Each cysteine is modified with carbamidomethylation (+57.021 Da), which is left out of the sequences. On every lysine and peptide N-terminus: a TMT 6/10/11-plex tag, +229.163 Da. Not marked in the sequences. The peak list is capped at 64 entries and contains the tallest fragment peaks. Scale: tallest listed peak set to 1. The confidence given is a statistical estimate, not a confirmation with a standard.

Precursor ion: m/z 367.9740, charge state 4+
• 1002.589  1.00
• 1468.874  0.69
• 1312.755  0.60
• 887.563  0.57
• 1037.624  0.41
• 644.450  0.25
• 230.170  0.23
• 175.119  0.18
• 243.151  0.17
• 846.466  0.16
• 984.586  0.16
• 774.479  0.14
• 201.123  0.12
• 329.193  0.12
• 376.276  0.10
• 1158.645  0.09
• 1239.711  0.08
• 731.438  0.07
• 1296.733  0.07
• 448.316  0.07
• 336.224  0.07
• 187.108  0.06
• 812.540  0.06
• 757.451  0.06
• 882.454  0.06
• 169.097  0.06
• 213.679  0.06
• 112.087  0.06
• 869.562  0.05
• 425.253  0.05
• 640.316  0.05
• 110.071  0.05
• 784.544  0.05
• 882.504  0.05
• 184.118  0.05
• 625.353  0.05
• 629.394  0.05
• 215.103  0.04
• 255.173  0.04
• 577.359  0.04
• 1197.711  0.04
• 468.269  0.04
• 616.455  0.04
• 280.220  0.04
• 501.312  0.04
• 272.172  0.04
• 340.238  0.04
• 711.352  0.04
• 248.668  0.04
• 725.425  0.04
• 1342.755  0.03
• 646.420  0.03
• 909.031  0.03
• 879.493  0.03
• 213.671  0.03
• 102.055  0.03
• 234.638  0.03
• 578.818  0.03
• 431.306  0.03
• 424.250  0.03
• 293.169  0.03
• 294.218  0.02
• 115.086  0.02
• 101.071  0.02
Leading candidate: KGPAGDRGPR (confident)
Modifications: only the fixed ones; Formula: C57[13C]8H111N19[15N]2O17; Calculated mass: 1467.8676 Da; Mass error: -0.5 ppm; Cleavages seen: 8 of 9; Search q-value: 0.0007; Measured neutral mass: 1467.867 Da; Stretches of unproven order: P3-A4
Fragment matches: immonium R-NH3 112.087, y1 175.119, intact tag 230.170, y4-NH3++ 234.638, y4++ 243.151, y2 272.172, b1++ 294.218, y3 329.193, y4-NH3 468.269, a2 616.455, y6-NH3 640.316, b2 644.450, y7-NH3 711.352, a4 784.544, b4 812.540, b5 869.562, y9 882.454, b6 984.586, b8 1197.711, prec 1468.874

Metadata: Sample origin: Homo sapiens. Recorded for this sample: material: esophageal biopsy; multiplexed: Barrett's esophagus, paired adjacent normal and non-Barrett's control biopsies. The proteins were cleaved with trypsin. Acquired on Q Exactive HF-X. The software merged each recognised isotope cluster into one peak at charge 1.